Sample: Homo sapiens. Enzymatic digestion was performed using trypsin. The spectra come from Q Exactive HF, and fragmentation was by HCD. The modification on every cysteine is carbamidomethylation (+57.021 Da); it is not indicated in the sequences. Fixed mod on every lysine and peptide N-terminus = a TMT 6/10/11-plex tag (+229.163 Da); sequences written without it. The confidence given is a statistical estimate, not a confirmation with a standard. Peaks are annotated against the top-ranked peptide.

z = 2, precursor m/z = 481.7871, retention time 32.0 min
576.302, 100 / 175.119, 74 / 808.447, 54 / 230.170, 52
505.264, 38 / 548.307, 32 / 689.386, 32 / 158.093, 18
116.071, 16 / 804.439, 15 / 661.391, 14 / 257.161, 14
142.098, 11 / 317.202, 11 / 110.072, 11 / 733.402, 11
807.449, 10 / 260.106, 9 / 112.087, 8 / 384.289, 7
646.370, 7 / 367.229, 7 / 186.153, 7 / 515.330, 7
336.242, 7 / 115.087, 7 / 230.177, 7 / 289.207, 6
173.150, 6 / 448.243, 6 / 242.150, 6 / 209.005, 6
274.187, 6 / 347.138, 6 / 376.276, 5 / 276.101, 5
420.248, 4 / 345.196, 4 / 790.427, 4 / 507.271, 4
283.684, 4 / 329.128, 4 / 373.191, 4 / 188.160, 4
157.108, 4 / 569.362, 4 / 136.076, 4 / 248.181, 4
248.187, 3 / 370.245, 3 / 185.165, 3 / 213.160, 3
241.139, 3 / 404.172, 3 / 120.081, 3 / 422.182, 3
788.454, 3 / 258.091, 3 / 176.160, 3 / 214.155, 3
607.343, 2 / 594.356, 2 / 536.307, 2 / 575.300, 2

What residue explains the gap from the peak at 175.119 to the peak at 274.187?
Observed 99.068, residue mass 99.068, matched to valine (V).

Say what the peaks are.
b4 = 576.302; y1 = 175.119; intact tag = 230.170; b3 = 505.264; a4 = 548.307; b5 = 689.386; y1-NH3 = 158.093; a5 = 661.391; y2-NH3 = 257.161; b1 = 317.202; internal MGA = 260.106; immonium R-NH3 = 112.087; y6 = 646.370; y5 = 515.330; a1 = 289.207; b2 = 448.243; internal GAI = 242.150; y2 = 274.187; a2 = 420.248; internal MGAI = 373.191; y1-H2O = 157.108; y3-NH3 = 370.245; internal IV-CO = 185.165; internal IV = 213.160; b6 = 788.454

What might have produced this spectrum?
SMGAIVR (very high)

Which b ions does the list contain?
b1, b2, b3, b4, b5 and b6.